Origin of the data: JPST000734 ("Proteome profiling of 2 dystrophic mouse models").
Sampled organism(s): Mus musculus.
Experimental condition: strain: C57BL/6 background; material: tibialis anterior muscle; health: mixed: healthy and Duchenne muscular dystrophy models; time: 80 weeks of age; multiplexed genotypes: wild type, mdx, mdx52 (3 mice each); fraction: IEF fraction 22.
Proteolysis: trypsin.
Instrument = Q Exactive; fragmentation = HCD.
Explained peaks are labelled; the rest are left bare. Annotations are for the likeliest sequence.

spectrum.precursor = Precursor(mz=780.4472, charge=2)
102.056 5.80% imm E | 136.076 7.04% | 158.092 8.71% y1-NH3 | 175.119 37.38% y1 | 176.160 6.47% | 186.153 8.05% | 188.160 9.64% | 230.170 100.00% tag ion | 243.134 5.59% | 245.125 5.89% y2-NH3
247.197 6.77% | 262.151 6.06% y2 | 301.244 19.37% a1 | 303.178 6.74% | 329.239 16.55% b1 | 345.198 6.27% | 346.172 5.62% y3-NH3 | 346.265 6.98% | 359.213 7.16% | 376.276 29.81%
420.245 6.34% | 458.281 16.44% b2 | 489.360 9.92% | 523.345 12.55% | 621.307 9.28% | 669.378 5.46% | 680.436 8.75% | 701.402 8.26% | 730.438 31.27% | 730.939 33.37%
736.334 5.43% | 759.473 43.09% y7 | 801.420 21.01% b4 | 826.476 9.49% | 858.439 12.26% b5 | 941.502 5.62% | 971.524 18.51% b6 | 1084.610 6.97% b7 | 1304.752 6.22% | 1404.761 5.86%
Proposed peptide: (tmt)-VEK(succ)DGLILTSR - 0.90
Modified residues: a TMT 6/10/11-plex tag on the N-terminus and succinylation on K3
Theoretical neutral mass: 1558.8769 Da
Matched intensity: 56%
Backbone bonds with an ion: 8 of 10
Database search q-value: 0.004
Organism: Mus musculus